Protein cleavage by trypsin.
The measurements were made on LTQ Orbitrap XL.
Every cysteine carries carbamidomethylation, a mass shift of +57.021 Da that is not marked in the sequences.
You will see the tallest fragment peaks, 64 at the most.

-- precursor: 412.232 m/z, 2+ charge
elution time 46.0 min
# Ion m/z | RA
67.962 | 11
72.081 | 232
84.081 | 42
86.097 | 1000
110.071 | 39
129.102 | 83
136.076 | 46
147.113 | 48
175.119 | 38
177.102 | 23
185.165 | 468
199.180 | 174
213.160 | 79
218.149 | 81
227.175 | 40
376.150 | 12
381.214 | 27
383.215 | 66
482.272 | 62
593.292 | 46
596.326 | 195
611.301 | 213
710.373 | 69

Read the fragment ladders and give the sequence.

The precursor is at m/z 412.232, its charge is 2+, and its neutral mass is 822.449 Da.

Take water plus a proton (19.018) as the start and read the y series from the C-terminus:
y1 147.113: +128.095 = K
y2 218.149: +71.036 = A
y3 381.214: +163.065 = Y
y5 611.301: +230.087 = a gap that may be E + T (this step gives no order)
y6 710.373: +99.072 = V
From the last y ion up to MH+: 113.08 = L/I

Result: LV[230.087 Da]YAK, incomplete where a mass is shown. Each L may be isoleucine.

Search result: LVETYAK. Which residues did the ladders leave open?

230.087 Da is ET, whose residues add up to 230.090.
Its calculated mass is 822.449 Da, and the precursor gives 822.449.

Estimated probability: 99%
Marked peaks: y1 at 147.113 | y2 at 218.149 | y3 at 381.214 | y5 at 611.301 | y6 at 710.373 | b2 at 213.160 | y1-H2O at 129.102 | y5-H2O at 593.292 | a2 at 185.165 | imm V at 72.081 | imm K-NH3 at 84.081 | imm L/I at 86.097 | imm Y at 136.076